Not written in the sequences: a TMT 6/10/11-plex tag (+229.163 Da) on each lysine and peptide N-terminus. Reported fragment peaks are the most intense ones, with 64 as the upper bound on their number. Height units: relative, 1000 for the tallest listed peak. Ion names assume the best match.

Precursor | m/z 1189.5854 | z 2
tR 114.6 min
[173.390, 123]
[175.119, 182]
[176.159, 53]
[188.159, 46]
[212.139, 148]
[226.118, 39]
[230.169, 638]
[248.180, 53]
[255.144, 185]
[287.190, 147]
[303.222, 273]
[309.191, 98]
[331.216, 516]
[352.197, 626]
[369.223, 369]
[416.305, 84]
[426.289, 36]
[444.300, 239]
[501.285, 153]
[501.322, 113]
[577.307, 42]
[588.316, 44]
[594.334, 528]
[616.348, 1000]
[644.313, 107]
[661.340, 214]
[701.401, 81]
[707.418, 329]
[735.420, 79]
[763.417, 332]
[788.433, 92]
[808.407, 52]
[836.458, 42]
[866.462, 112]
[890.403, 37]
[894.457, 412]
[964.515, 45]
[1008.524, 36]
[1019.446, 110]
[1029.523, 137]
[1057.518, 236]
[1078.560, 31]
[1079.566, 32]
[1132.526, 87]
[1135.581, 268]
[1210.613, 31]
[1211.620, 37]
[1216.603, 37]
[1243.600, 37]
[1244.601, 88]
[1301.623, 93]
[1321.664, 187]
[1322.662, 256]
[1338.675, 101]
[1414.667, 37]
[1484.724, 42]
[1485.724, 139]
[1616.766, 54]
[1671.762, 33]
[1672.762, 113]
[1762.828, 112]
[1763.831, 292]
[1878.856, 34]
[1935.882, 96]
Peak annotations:
  175.119 y1 +R
  369.223 y3 +PP
  594.334 y5 +PQ
  707.418 y6 +I
  836.458 y7 +E
  964.515 y8 +Q
  1078.560 y9 +N
  1135.581 y10 +G
  1321.664 y11 +W
  661.340 y11(2+)
  1484.724 y12 +Y
  1762.828 y14 +FM
  331.216 b1 +T
  444.300 b2 +I
  501.322 b3 +G
  616.348 b4 +D
  763.417 b5 +F
  894.457 b6 +M
  1057.518 b7 +Y
  1243.600 b8 +W
  1414.667 b10 +GN
  1671.762 b12 +QE
  255.144 y2-NH3
  352.197 y3-NH3
  577.307 y5-NH3
  426.289 b2-H2O
  303.222 a1
  416.305 a2
  735.420 a5
  866.462 a6
  1029.523 a7
  226.118 internal-PQ
  230.169 intact tag
  1079.566 y9 iso1
  1322.662 y11 iso1
Peptide call: TIGDFMYWGNQEIPQPPR [strong]
Formula: C106[13C]4H161N26[15N]O30S
Precursor error: -7.0 ppm
Bond coverage: 15 of 17
Protein: LD23292p (Mcr, Q9VLT3)
Position in protein: 1400-1417
Organism: Drosophila melanogaster

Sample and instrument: Sampled organism(s): Drosophila melanogaster. Conditions of this sample: run type: fraction series; strain: w1118; material: thorax (skeletal muscle), male; mixed conditions: age 1 week and 8 weeks; fraction: 3. Digestion enzyme: trypsin. For these measurements the instrument was Orbitrap Fusion and fragmentation was done by HCD.